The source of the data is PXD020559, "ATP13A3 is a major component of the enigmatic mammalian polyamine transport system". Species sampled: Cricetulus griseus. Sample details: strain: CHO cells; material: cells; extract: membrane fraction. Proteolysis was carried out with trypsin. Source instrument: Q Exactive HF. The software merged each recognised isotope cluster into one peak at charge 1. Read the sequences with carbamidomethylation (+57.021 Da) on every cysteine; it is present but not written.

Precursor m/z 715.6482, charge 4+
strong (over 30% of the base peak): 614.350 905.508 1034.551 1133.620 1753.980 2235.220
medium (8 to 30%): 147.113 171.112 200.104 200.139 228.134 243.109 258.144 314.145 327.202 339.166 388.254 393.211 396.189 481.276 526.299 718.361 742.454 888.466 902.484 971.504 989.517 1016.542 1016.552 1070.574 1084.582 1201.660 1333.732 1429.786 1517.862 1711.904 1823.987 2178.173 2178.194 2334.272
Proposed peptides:
* VAQNLVGPNNVHVALSLVEYKPELQK (confidence 0.99)
Modified residues: none; Share of listed intensity explained: 74%; Cleavages seen: 13 of 25; Taxon: Cricetulus griseus; Order taken from the database: V1-A2, Q3-L5, P8-V11, H12-V13, A14-L15, S16-L17, Y20-K21, P22-E23, L24-Q25
Assignments: y1 147.113 | b2 171.112 | AQ internal 200.104 | NL-CO internal 200.139 | NL internal 228.134 | QN internal 243.109 | y2-NH3 258.144 | AQN internal 314.145 | NLV internal 327.202 | y3 388.254 | b4-NH3 396.189 | b5 526.299 | y5 614.350 | y7 905.508 | b10-H2O 989.517 | y8-H2O 1016.542 | y8 1034.551 | y9 1133.620 | y11 1333.732 | y12-NH3 1429.786 | y13 1517.862 | y15 1753.980 | y19 2178.194 | y20 2235.220 | y21 2334.272